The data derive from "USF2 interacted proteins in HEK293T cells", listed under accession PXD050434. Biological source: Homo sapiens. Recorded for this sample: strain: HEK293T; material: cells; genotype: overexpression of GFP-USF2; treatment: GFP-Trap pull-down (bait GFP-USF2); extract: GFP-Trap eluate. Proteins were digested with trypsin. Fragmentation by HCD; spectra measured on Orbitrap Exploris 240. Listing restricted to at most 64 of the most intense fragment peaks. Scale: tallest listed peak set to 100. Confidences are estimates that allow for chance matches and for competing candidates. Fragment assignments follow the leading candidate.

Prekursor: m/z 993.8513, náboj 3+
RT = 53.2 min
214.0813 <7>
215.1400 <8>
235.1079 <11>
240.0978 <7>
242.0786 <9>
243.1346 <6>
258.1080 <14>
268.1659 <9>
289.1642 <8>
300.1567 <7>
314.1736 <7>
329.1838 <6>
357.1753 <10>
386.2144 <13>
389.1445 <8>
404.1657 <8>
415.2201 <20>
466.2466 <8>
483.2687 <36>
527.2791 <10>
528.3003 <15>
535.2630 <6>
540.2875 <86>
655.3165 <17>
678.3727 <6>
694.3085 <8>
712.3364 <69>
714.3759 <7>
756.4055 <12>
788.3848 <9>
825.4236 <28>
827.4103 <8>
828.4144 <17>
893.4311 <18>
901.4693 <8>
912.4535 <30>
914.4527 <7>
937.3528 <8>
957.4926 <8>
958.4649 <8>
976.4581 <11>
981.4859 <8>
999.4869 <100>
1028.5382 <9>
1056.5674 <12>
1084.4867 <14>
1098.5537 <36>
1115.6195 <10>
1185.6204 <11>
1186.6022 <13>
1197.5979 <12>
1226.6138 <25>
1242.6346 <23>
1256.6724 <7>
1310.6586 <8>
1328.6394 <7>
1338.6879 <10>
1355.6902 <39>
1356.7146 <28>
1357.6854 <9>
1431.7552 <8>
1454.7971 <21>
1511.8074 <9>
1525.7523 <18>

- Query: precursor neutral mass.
  Using (m/z − 1.00728) × 3, the mass is 2978.532 Da.

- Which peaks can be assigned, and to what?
  289.1642 y3 +GGR | 386.2144 y4 +P | 483.2687 y5 +P | 540.2875 y6 +G | 655.3165 y7 +D | 712.3364 y8 +G | 825.4236 y9 +L | 912.4535 y10 +S | 999.4869 y11 +S | 1098.5537 y12 +V | 1226.6138 y13 +Q | 1525.7523 y16 +GLE | 215.1400 b2 +LT | 415.2201 b4 +AE | 528.3003 b5 +I | 714.3759 b6 +W | 957.4926 b8 +KD | 1056.5674 b9 +V | 1185.6204 b10 +E | 1242.6346 b11 +G | 678.3727 b12^2+ +I | 1454.7971 b13 +V | 1511.8074 b14 +G | 756.4055 b14^2+ | 466.2466 y5-NH3 | 981.4859 y11-H2O | 268.1659 b3-H2O | 1338.6879 b12-NH3 | 240.0978 int EQ-H2O | 243.1346 int EI | 258.1080 int EQ | 300.1567 int EGI | 314.1736 int AEI | 357.1753 int EQV

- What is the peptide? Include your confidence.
  LTAEIWKDVEGIVGLEQVSSLGDGPPGGR [very strong, 99%]

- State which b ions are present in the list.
  b2, b4, b5, b6, b8, b9, b10, b11, b12, b13 and b14.